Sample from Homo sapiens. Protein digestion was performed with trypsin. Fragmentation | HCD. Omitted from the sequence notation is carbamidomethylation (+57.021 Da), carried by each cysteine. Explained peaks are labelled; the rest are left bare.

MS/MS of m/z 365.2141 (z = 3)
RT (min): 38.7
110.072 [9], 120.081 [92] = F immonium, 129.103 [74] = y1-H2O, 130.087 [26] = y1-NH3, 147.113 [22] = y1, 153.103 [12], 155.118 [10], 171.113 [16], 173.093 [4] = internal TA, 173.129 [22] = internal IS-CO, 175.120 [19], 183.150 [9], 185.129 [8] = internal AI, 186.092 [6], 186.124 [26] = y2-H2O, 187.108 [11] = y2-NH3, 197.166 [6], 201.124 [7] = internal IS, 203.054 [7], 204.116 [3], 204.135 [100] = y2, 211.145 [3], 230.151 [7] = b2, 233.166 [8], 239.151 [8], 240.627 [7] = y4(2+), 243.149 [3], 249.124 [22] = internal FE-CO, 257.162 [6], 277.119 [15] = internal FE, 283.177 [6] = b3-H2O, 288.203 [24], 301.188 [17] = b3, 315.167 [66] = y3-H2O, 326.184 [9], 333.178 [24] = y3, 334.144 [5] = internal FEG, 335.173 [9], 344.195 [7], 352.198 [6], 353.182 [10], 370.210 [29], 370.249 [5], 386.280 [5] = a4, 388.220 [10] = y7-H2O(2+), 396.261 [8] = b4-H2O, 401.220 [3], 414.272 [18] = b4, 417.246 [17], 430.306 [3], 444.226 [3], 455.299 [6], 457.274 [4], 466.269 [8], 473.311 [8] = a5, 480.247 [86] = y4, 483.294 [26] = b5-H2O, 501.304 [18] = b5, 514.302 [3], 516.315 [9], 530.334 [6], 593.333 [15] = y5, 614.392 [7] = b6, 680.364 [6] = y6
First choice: KTAISLFEGK
Confidence in the match: almost certain, 99%
Mods: none; Chemical formula: C50H84N12O15; Share of listed intensity explained: 73%; Bonds covered: 8 of 9; Protein: Actin-related protein 8 (ACTR8, Q9H981); Precursor neutral mass: 1092.620 Da; Order taken from the database: K1-T2